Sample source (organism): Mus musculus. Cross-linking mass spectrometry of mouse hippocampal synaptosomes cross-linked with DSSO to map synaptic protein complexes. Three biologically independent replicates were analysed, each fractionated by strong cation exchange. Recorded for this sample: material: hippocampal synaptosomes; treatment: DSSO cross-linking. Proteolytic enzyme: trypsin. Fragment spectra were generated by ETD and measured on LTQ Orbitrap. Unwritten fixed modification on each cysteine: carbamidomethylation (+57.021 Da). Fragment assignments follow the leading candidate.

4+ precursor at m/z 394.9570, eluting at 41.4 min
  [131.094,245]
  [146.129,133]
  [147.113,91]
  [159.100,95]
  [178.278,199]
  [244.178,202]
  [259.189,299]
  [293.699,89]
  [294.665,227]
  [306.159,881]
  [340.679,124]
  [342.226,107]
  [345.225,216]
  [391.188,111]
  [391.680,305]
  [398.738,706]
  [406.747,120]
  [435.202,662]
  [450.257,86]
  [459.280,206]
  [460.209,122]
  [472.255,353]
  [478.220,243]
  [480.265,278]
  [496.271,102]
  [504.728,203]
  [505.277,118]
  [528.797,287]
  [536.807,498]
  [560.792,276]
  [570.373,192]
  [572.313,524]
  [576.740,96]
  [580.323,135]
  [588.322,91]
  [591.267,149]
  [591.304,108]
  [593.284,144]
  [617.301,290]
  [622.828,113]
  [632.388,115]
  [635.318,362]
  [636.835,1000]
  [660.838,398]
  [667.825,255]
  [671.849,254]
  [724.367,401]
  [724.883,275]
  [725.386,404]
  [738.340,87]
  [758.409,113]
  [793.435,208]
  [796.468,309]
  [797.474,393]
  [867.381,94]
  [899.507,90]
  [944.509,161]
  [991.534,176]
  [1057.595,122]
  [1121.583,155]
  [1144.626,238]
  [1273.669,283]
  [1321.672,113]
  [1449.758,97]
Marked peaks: z_11++ at 636.835; c_2 at 306.159; z_7++ at 398.738; c_3 at 435.202; z_10++ at 572.313; c_12++ at 724.367; z_7+H at 797.474; c_5 at 635.318; z_8++ at 472.255; z_7 at 796.468; c_6++ at 391.680; c_10++ at 617.301; z_9++ at 528.797; z_11+H at 1273.669; c_11++ at 667.825; z_1 at 131.094; z_10+H at 1144.626; z_3 at 345.225; c_8++ at 504.728; z_2 at 244.178; z_5 at 570.373; z_8+H at 944.509; c_1 at 146.129; z_9+H at 1057.595; y_1 at 147.113
Proposed sequence: KCESIM(ox)EPKPTLK
How sure: high, 99%
Also possible: none
Modifications: oxidation on M6 | Molecular formula: C67H117N17O22S2 | Calculated monoisotopic mass: 1575.8001 Da | Precursor mass error: -0.7 ppm | Cleavages seen: 10 of 12 | Protein match: P2X purinoceptor 7 (P2rx7, Q9Z1M0) | Position in protein: 387-399 | Neutral mass: 1575.799 Da